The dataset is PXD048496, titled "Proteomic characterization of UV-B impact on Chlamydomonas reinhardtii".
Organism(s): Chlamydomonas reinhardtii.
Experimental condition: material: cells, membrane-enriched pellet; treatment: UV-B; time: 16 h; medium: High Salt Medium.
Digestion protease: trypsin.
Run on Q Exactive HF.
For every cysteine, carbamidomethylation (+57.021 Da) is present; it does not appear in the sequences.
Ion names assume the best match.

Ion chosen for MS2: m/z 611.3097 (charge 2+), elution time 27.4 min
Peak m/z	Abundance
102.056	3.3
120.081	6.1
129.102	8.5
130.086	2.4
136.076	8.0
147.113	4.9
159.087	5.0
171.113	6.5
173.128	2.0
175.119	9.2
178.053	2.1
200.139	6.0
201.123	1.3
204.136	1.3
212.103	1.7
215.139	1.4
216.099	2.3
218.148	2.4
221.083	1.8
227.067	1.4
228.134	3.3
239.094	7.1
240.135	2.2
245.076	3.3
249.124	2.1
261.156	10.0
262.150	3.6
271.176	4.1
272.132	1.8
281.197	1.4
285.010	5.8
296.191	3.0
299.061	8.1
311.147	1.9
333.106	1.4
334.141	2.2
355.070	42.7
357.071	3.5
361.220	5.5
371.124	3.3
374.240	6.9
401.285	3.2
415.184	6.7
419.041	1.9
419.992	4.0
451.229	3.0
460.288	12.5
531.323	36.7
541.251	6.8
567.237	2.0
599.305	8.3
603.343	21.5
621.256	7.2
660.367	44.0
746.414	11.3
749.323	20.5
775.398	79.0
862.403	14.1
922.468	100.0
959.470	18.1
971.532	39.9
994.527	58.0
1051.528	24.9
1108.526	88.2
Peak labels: imm E = 102.056, imm F = 120.081, b2 = 171.113, y1 = 175.119, DE-H2O internal = 227.067, DE internal = 245.076, y2 = 262.150, GEF internal = 334.141, y3 = 361.220, DEAV internal = 415.184, y4 = 460.288, y5 = 531.323, y6 = 660.367, y7 = 775.398, y8 = 922.468, y10 = 1108.526
Peptide: LGEFDEAVVSR
Chance of being right: 99%
Could also be: nothing close
Modifications: none | Calculated mass: 1220.6037 Da | Species: Chlamydomonas reinhardtii | Precursor neutral mass: 1220.605 Da | Stretches of unproven order: none